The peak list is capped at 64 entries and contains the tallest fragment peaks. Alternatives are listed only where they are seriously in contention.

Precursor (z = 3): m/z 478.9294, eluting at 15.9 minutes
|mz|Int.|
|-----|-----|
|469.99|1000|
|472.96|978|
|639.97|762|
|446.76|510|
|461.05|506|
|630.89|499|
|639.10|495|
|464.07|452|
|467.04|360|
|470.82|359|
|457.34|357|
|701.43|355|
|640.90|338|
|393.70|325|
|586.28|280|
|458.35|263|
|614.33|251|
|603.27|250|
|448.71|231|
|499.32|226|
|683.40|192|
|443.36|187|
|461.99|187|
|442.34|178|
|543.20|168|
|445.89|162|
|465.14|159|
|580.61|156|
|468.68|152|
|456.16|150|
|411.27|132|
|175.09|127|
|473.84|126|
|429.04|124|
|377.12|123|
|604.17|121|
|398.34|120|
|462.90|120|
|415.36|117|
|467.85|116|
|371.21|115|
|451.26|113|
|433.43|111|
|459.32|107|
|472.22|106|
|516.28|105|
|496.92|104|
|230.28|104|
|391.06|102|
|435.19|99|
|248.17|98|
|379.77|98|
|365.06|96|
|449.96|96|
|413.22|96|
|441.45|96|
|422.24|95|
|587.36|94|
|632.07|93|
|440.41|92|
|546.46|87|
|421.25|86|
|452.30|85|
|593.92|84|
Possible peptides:
1) (tmt)-IEAASMSGAGRR - 0.99
Modifications: a TMT 6/10/11-plex tag on the N-terminus
Calculated mass: 1433.7612 Da
Mass error: +3.6 ppm
Intensity explained: 27%
Bond coverage: 7 of 11
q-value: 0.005
Organism: Mus musculus
Fragment assignments:
175.09	y1
516.28	y5
603.27	y6
411.27	y8++
446.76	y9++
472.22	b2
543.20	b3
614.33	b4
701.43	b5
630.89	b11++
683.40	b5-H2O
472.96	prec-H2O+++
604.17	y6 iso1

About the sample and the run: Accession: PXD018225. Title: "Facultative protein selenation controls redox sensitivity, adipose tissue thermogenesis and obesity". Sample: Mus musculus. The enzyme used for digestion was trypsin. Instrument used: LTQ Orbitrap Velos. Fragmentation used: CID. Fragments were measured at unit resolution, so match them within 0.5 m/z.